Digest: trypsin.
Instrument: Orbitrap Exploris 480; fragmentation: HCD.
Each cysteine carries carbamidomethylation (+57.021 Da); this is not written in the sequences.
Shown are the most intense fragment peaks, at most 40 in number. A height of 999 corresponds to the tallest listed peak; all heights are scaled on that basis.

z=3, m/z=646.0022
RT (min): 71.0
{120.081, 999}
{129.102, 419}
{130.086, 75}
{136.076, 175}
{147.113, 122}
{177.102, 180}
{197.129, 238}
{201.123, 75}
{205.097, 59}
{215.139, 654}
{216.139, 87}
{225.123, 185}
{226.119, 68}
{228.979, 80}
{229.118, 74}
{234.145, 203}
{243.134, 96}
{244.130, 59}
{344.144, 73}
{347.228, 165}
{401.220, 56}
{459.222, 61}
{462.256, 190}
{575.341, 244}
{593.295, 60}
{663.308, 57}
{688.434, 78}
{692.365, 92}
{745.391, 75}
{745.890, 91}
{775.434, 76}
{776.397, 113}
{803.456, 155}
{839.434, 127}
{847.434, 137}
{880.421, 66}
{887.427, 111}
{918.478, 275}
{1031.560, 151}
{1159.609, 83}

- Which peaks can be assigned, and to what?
  y1 +K at 147.113; y2 +S at 234.145; y3 +L at 347.228; y4 +D at 462.256; y5 +L at 575.341; y7 +DI at 803.456; y8 +D at 918.478; y9 +I at 1031.560; y10 +Q at 1159.609; y13++ +SDK at 745.391; y15++ +GF at 847.434; b2 +EL at 243.134; y1-H2O at 129.102; y1-NH3 at 130.086; b2-H2O at 225.123; b8-H2O at 887.427; a2 at 215.139; int. GF-CO at 177.102; int. LS at 201.123; int. GF at 205.097; int. ID at 229.118; int. DK at 244.130; int. IDD at 344.144; int. SDKQ at 459.222; imm F at 120.081; y13++ iso1 at 745.890

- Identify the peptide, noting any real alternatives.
  ELGFSDKQIDDILDLSK, probability 0.99

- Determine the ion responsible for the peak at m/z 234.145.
  The ion y2 accounts for m/z 234.145: the last 2 residues (SK), charge 1+.

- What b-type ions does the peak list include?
  b2.